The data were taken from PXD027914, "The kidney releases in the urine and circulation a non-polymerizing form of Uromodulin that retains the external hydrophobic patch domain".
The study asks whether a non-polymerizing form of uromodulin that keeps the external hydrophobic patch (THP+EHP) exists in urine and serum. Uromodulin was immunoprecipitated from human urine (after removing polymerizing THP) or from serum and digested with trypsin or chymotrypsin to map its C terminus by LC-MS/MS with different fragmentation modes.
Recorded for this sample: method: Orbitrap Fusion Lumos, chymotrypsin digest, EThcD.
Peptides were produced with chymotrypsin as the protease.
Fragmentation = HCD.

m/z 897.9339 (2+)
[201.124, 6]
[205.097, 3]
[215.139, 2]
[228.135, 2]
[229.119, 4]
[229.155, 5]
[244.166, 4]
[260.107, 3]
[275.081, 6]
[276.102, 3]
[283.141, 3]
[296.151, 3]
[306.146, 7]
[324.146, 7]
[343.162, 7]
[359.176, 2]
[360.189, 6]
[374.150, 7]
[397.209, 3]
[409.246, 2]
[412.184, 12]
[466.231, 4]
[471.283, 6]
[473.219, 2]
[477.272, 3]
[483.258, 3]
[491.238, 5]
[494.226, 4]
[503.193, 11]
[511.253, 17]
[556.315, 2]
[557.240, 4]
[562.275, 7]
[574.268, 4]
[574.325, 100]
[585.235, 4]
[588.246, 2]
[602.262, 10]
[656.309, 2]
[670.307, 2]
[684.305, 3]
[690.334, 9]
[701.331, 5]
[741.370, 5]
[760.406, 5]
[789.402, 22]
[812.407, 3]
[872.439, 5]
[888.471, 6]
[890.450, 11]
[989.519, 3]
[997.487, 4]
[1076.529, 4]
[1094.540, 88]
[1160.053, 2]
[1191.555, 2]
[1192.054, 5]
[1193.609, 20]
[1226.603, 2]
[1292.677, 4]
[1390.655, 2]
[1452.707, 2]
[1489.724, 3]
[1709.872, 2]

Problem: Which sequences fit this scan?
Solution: DLNC(cam)VVPGQAHAQVTW
Match confidence: 0.99

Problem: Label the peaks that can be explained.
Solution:
ion	m/z
y10	1094.540
y11	1193.609
b4	503.193
b5	602.262
internal-NC(cam)V	374.150
b3	343.162
internal-PGQAHA	562.275
y2	306.146
a2	201.124
b6	701.331
internal-PGQAH	491.238
y6	741.370
b2	229.119
y12	1292.677
y9	997.487
y10-H2O	1076.529
a5	574.268
b5-NH3	585.235
y1	205.097
b14	1489.724
y7	812.407
b6-NH3	684.305
internal-PGQ	283.141
y13	1452.707
internal-NC(cam)VV	473.219
b13	1390.655
internal-C(cam)VV	359.176
b11	1191.555

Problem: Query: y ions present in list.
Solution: y1, y2, y6, y7, y9, y10, y11, y12 and y13.